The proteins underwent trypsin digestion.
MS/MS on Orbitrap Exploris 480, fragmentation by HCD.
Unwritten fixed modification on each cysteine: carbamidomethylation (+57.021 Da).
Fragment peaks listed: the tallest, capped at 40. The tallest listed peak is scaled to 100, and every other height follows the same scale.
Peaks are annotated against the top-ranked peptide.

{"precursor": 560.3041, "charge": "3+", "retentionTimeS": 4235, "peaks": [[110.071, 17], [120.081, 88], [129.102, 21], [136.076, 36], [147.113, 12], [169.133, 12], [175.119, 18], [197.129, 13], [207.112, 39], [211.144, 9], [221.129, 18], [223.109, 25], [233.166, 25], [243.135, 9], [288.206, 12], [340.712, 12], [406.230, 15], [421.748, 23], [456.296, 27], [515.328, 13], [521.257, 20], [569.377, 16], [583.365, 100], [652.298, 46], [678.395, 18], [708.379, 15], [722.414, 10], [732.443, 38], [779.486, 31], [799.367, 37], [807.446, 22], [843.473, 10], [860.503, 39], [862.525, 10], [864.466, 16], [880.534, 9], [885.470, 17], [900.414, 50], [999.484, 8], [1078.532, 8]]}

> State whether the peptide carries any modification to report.
None to report.

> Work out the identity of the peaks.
{"y1": 147.113, "y4": 406.230, "y5": 521.257, "y6": 652.298, "y7": 799.367, "y8": 900.414, "y9": 999.484, "b5": 583.365, "b6++": 340.712, "b7": 779.486, "b8": 880.534, "y1-H2O": 129.102, "y10-H2O": 1078.532, "b8-H2O": 862.525, "internal PV-CO": 169.133, "internal PV": 197.129, "internal PI": 211.144, "Imm-F": 120.081}

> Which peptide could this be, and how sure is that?
1) KPIMLPVTFMDGTTK (0.99)

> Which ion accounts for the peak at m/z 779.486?
m/z 779.486 is b7: the first 7 residues (KPIMLPV), charge 1+.

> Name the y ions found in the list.
y1, y4, y5, y6, y7, y8 and y9.

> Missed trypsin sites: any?
No.

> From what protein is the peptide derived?
Unconventional myosin-VIIa (Myo7a, P97479), residues 1256 to 1270.